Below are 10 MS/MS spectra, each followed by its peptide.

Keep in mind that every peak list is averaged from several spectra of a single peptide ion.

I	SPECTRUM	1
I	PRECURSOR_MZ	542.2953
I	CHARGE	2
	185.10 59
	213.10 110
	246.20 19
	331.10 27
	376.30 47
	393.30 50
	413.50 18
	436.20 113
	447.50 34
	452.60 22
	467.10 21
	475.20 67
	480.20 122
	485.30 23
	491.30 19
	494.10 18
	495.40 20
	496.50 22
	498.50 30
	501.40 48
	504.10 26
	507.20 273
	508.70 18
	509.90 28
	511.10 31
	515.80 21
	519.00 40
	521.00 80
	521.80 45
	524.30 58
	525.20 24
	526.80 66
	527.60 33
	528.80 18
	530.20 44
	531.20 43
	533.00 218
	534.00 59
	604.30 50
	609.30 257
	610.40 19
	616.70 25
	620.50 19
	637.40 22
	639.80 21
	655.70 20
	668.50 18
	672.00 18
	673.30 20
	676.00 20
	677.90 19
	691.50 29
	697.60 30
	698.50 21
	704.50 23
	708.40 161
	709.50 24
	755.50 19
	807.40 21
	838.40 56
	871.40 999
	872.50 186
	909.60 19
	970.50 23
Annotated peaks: 393.30 [y3], 480.20 [y4], 609.30 [y5], 708.40 [y6], 871.40 [y7], 436.20 [y7++], 970.50 [y8], 213.10 [b2], 475.20 [b4], 604.30 [b5], 838.40 [b7], 673.30 [b6-H2O], 185.10 [a2], 533.00 [precursor-H2O++], 610.40 [y5 iso1], 709.50 [y6 iso1], 872.50 [y7 iso1]
Proposed sequence: IVYVESFAR
Conf.: confident, 99%
PTMs: none
Molecular formula: C51H78N12O14
Monoisotopic mass: 1082.5760 Da
Bonds covered: 7 of 8
Species: Schizosaccharomyces pombe

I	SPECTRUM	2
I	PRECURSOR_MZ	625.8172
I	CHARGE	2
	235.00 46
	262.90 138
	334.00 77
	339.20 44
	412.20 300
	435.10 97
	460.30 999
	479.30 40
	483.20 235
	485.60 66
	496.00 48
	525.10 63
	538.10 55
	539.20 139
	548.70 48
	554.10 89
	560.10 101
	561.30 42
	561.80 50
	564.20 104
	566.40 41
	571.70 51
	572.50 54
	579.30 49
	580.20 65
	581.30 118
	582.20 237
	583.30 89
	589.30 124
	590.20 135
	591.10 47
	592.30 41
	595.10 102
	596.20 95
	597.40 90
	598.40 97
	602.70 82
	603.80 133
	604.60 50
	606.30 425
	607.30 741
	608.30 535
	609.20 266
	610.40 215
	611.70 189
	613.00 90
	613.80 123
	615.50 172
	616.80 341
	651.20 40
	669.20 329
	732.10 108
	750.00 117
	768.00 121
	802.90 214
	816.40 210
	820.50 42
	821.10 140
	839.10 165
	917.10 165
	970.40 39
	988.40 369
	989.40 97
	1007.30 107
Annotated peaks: 412.20 [y4], 483.20 [y5], 669.20 [y7], 816.40 [y8], 988.40 [y10], 560.10 [y11++], 262.90 [b2], 334.00 [b3], 435.10 [b4], 839.10 [b8], 1007.30 [b10], 970.40 [y10-H2O], 821.10 [b8-H2O], 235.00 [a2], 554.10 [a5], 564.20 [b5-H2O or y6-H2O], 582.20 [y6 or b5], 616.80 [precursor-H2O++]
Proposed sequence: MMATFSVAPAPK
Conf.: confident, 99%
PTMs: none
Molecular formula: C56H91N13O15S2
Monoisotopic mass: 1249.6199 Da
Bonds covered: 8 of 11
Species: Schizosaccharomyces pombe

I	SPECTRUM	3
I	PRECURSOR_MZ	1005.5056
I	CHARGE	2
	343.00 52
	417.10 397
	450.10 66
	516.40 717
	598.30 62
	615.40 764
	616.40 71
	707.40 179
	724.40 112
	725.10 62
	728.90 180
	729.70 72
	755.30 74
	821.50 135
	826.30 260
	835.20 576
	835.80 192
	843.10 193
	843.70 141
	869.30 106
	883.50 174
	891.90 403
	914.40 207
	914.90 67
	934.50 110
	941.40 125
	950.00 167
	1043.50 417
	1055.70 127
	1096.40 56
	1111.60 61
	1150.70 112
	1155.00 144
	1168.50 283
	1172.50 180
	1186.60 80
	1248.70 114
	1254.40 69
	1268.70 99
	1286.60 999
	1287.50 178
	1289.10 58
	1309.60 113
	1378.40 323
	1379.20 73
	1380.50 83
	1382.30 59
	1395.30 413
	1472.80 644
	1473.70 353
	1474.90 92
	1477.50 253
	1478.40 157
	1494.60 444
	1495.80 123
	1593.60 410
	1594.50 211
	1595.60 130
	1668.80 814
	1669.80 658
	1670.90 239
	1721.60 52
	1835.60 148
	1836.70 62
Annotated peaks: 417.10 [y3], 516.40 [y4], 615.40 [y5], 843.70 [y7], 914.40 [y8], 1043.50 [y9], 1172.50 [y10], 1286.60 [y11], 1472.80 [y12], 1668.80 [y14], 835.20 [y14++], 891.90 [y15++], 724.40 [b6], 1096.40 [b9], 1494.60 [b13], 1593.60 [b14], 1721.60 [b15], 1835.60 [b16], 598.30 [y5-NH3], 1268.70 [y11-H2O], 707.40 [b6-NH3], 821.50 [b7-NH3], 1477.50 [b13-NH3], 1254.40 [a11], 616.40 [y5 iso1], 1287.50 [y11 iso1], 1473.70 [y12 iso1], 1478.40 [b13-NH3 iso1], 1594.50 [b14 iso1], 1669.80 [y14 iso1], 1836.70 [b16 iso1]
Proposed sequence: NLNPVWNEEADIVVQNR
Conf.: confident, 99%
PTMs: none
Molecular formula: C87H136N26O29
Monoisotopic mass: 2008.9967 Da
Bonds covered: 13 of 16
Species: Schizosaccharomyces pombe

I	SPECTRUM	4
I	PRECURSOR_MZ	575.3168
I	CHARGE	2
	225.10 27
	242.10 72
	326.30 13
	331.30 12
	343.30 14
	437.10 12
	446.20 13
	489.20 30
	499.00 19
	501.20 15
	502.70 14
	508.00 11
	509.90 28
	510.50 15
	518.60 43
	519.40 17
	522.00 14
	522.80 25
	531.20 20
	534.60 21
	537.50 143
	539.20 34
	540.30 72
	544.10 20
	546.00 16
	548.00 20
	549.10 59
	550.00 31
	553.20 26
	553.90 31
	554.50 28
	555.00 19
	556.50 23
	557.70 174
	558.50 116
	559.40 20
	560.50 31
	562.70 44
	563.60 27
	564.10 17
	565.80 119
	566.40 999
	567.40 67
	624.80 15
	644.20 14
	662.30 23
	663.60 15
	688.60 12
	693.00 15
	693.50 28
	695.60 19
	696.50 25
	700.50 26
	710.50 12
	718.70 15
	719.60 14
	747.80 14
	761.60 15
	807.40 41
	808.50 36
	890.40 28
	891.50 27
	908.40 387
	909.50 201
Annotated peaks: 489.20 [y5], 693.50 [y7], 807.40 [y8], 908.40 [y9], 225.10 [b2-NH3], 566.40 [precursor-H2O++], 909.50 [y9 iso1]
Proposed sequence: IQTNGFGTALK
Conf.: confident, 99%
PTMs: none
Molecular formula: C51H84N14O16
Monoisotopic mass: 1148.6190 Da
Bonds covered: 4 of 10
Species: Schizosaccharomyces pombe

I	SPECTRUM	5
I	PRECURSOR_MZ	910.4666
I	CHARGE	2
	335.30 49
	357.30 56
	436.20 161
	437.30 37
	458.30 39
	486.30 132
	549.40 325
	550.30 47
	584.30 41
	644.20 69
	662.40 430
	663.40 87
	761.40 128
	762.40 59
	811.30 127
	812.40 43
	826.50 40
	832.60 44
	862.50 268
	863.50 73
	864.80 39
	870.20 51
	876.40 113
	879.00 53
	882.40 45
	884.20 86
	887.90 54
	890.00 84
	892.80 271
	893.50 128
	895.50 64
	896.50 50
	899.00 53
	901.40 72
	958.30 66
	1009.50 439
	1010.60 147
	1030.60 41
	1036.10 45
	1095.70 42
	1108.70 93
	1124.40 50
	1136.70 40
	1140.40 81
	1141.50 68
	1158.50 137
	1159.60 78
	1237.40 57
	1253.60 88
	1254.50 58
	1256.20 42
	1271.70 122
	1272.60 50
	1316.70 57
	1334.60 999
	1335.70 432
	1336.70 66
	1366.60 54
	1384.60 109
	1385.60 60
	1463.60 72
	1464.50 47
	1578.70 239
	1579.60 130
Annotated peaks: 335.30 [y2], 436.20 [y3], 549.40 [y4], 662.40 [y5], 761.40 [y6], 862.50 [y7], 1009.50 [y8], 1108.70 [y9], 1334.60 [y11], 1463.60 [y12], 1578.70 [y13], 357.30 [b3], 486.30 [b4], 811.30 [b7], 958.30 [b8], 1158.50 [b10], 1271.70 [b11], 1384.60 [b12], 644.20 [y5-H2O], 1316.70 [y11-H2O], 1140.40 [b10-H2O], 1253.60 [b11-H2O], 1366.60 [b12-H2O], 458.30 [a4], 901.40 [precursor-H2O++], 437.30 [y3 iso1], 550.30 [y4 iso1], 663.40 [y5 iso1], 762.40 [y6 iso1], 812.40 [b7 iso1], 863.50 [y7 iso1], 1010.60 [y8 iso1], 1159.60 [b10 iso1], 1272.60 [b11 iso1], 1335.70 [y11 iso1], 1385.60 [b12 iso1], 1464.50 [y12 iso1], 1579.60 [y13 iso1]
Proposed sequence: LQDEPEVFTVILTC[+57.0215]R
Conf.: confident, 99%
PTMs: carbamidomethylation on C14
Molecular formula: C80H130N20O26S
Monoisotopic mass: 1818.9186 Da
Bonds covered: 11 of 14
Species: Schizosaccharomyces pombe

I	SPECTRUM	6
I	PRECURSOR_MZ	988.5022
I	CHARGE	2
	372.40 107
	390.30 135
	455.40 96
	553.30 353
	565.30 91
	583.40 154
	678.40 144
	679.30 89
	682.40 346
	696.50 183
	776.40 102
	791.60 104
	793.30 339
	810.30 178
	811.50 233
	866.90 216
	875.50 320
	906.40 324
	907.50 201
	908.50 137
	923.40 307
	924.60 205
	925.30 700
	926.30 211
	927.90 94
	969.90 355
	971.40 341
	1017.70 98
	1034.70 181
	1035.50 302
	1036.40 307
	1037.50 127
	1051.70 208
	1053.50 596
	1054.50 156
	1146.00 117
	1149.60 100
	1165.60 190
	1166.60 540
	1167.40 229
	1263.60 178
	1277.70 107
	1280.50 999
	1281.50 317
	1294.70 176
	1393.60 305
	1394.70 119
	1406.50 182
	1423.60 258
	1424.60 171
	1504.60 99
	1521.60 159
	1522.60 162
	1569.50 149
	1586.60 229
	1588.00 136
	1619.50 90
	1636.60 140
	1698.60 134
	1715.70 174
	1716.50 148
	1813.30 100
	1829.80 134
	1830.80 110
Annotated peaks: 390.30 [y3], 553.30 [y4], 682.40 [y5], 811.50 [y6], 925.30 [y7], 1053.50 [y8], 1166.60 [y9], 1280.50 [y10], 1393.60 [y11], 1521.60 [y12], 1636.60 [y13], 875.50 [y14++], 455.40 [b4], 583.40 [b5], 696.50 [b6], 810.30 [b7], 923.40 [b8], 1051.70 [b9], 1165.60 [b10], 1294.70 [b11], 1423.60 [b12], 1586.60 [b13], 1715.70 [b14], 1829.80 [b15], 1263.60 [y10-NH3], 1504.60 [y12-NH3], 565.30 [b5-H2O], 678.40 [b6-H2O], 1034.70 [b9-NH3], 1277.70 [b11-NH3], 793.30 [b7-NH3 or y6-H2O], 924.60 [b8 iso1], 926.30 [y7 iso1], 1054.50 [y8 iso1], 1167.40 [y9 iso1], 1281.50 [y10 iso1], 1394.70 [y11 iso1], 1424.60 [b12 iso1], 1522.60 [y12 iso1], 1716.50 [b14 iso1], 1830.80 [b15 iso1]
Proposed sequence: ILLDQLNLQNEEYENK
Conf.: confident, 99%
PTMs: none
Molecular formula: C86H138N22O31
Monoisotopic mass: 1974.9898 Da
Bonds covered: 14 of 15
Species: Schizosaccharomyces pombe

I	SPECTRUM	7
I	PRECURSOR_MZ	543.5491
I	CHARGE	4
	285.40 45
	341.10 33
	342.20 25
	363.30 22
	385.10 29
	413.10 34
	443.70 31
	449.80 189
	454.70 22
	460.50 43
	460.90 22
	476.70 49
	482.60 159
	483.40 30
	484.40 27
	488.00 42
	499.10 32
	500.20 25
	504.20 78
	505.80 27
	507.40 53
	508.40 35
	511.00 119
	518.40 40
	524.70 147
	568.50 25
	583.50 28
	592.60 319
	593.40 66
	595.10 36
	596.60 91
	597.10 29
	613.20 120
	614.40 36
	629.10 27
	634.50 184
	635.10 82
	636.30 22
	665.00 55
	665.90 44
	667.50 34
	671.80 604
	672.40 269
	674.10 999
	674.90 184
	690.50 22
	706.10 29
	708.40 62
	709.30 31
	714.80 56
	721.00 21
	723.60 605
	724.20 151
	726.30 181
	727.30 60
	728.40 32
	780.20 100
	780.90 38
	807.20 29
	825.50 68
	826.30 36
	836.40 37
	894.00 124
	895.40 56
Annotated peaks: 341.10 [y3], 511.00 [y9++], 592.60 [y10++], 674.10 [y11++], 449.80 [y11+++], 723.60 [y12++], 482.60 [y12+++], 780.20 [y13++], 894.00 [y15++], 596.60 [y15+++], 671.80 [y17+++], 385.10 [b4], 613.20 [b6], 726.30 [b7], 825.50 [b8], 727.30 [b7 iso1]
Proposed sequence: SALLDLLVYYTHPDTKPPK
Conf.: confident, 99%
PTMs: none
Molecular formula: C102H159N23O29
Monoisotopic mass: 2170.1674 Da
Bonds covered: 8 of 18
Species: Schizosaccharomyces pombe

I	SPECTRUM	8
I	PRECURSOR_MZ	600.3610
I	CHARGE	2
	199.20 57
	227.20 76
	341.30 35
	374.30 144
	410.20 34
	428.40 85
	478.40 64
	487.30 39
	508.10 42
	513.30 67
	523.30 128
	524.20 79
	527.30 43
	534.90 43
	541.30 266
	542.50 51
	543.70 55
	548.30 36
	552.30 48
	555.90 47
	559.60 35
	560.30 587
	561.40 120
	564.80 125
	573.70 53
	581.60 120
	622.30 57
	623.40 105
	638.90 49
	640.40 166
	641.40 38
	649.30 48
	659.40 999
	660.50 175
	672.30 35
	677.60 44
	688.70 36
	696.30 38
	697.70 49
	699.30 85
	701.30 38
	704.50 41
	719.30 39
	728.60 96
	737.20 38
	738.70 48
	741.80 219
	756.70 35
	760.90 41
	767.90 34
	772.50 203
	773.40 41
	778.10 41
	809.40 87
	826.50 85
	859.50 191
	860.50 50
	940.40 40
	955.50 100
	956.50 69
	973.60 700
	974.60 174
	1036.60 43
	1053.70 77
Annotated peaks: 374.30 [y3], 560.30 [y4], 659.40 [y5], 772.50 [y6], 859.50 [y7], 973.60 [y8], 487.30 [y8++], 227.20 [b2], 341.30 [b3], 428.40 [b4], 541.30 [b5], 640.40 [b6], 826.50 [b7], 1053.70 [b9], 955.50 [y8-H2O], 410.20 [b4-H2O], 523.30 [b5-H2O], 623.40 [b6-NH3], 809.40 [b7-NH3], 1036.60 [b9-NH3], 199.20 [a2], 561.40 [y4 iso1], 660.50 [y5 iso1], 773.40 [y6 iso1], 860.50 [y7 iso1], 974.60 [y8 iso1]
Proposed sequence: ILNSLVWNIK
Conf.: confident, 99%
PTMs: none
Molecular formula: C57H94N14O14
Monoisotopic mass: 1198.7074 Da
Bonds covered: 7 of 9
Species: Schizosaccharomyces pombe

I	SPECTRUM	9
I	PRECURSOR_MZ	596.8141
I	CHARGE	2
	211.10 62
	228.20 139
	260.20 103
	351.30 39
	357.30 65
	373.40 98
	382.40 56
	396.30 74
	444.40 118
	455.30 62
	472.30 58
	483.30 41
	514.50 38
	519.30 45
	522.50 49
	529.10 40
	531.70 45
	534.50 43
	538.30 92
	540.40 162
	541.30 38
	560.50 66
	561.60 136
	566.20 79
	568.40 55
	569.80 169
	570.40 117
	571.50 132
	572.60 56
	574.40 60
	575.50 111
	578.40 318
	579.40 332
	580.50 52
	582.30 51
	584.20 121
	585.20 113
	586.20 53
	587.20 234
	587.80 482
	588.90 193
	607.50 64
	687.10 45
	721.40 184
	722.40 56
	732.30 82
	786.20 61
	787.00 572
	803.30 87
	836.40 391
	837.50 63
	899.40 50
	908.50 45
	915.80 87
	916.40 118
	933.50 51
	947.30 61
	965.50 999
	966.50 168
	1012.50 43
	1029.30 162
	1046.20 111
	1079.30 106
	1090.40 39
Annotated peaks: 260.20 [y2], 373.40 [y3], 444.40 [y4], 607.50 [y5], 721.40 [y6], 836.40 [y7], 965.50 [y8], 483.30 [y8++], 1079.30 [y9], 540.40 [y9++], 228.20 [b2], 357.30 [b3], 472.30 [b4], 933.50 [b8], 211.10 [b2-NH3], 455.30 [b4-NH3], 732.30 [b6-NH3], 803.30 [b7-NH3], 916.40 [b8-NH3], 587.80 [precursor-H2O++], 722.40 [y6 iso1], 837.50 [y7 iso1], 966.50 [y8 iso1]
Proposed sequence: LNEDNYALLK
Conf.: confident, 99%
PTMs: none
Molecular formula: C53H85N13O18
Monoisotopic mass: 1191.6136 Da
Bonds covered: 8 of 9
Species: Schizosaccharomyces pombe

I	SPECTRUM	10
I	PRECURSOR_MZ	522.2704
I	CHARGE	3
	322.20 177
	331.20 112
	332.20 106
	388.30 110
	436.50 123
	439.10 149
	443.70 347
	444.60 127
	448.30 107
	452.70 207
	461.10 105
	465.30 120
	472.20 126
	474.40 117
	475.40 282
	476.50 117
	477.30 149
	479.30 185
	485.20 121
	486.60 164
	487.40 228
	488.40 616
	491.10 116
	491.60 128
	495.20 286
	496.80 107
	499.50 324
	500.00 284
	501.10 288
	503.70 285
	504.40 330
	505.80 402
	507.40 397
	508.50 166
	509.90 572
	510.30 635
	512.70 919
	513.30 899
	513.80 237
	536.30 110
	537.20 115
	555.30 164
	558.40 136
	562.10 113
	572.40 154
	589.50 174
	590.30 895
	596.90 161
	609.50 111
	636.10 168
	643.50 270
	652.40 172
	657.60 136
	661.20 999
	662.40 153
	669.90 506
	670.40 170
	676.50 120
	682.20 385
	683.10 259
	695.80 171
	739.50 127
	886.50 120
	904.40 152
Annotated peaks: 388.30 [y3], 475.40 [y4], 590.30 [y5], 661.20 [y6], 448.30 [y8++], 505.80 [y9++], 669.90 [y12++], 555.30 [b5], 670.40 [b6], 904.40 [b8], 452.70 [b8++], 488.40 [b9++], 589.50 [b11++], 695.80 [b13++], 443.70 [b8-H2O++], 476.50 [y4 iso1]
Proposed sequence: IIQSIDSFADSNVR
Conf.: confident, 99%
PTMs: none
Molecular formula: C67H109N19O24
Monoisotopic mass: 1563.7893 Da
Bonds covered: 8 of 13
Species: Schizosaccharomyces pombe

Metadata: Species: Schizosaccharomyces pombe. The experiment used CID for fragmentation. Fragments were measured at unit resolution, so match them within 0.5 m/z.